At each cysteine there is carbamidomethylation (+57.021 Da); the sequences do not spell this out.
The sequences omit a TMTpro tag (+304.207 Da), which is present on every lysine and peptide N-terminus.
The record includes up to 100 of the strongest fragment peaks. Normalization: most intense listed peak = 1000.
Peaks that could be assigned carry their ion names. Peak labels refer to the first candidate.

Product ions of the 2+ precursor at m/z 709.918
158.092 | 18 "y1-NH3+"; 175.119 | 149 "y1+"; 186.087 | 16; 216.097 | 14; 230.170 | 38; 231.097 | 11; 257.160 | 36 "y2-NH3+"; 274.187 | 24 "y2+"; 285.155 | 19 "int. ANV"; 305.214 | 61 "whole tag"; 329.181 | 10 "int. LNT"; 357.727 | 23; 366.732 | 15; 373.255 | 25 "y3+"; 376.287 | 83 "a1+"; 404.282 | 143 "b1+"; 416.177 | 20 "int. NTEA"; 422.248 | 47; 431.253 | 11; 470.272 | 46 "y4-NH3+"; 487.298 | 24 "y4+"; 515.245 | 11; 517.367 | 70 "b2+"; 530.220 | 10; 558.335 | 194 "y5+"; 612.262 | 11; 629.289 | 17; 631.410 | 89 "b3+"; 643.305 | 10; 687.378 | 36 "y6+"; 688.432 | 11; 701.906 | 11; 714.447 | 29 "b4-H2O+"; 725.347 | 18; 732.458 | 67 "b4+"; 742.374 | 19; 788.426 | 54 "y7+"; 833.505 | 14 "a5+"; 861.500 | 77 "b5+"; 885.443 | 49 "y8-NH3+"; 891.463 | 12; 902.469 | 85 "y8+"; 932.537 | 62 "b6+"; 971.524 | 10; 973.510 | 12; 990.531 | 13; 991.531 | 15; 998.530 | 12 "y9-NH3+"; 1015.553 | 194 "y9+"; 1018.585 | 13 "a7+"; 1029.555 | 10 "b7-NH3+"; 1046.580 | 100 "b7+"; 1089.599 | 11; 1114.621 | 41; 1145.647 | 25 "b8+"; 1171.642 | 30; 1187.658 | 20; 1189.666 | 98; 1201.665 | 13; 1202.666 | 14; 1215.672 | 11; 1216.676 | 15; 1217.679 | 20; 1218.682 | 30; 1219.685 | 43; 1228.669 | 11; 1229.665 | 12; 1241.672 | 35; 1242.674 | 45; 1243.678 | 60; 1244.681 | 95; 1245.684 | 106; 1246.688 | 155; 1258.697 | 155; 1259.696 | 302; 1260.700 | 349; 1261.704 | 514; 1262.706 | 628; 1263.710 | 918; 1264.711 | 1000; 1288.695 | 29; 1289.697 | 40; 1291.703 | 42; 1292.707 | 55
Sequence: VLNTEANVVR - confident
Molecular formula: C55[13C]7H108N16[15N]2O19
Cleavages seen: 9 of 9
Protein match: Sulfhydryl oxidase 1 (QSOX1, O00391)
Species: Homo sapiens
Observed mass: 1417.821 Da
Order not fixed by the main ion series: none

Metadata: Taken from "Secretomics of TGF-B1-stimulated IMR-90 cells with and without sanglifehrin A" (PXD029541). organism=Homo sapiens. Sample conditions: strain: IMR-90; material: lung fibroblast culture supernatant (secretome); method: TMT multiplexed, Orbitrap Fusion Lumos; extract: tryptic peptides. The protein sample was treated with trypsin for digestion.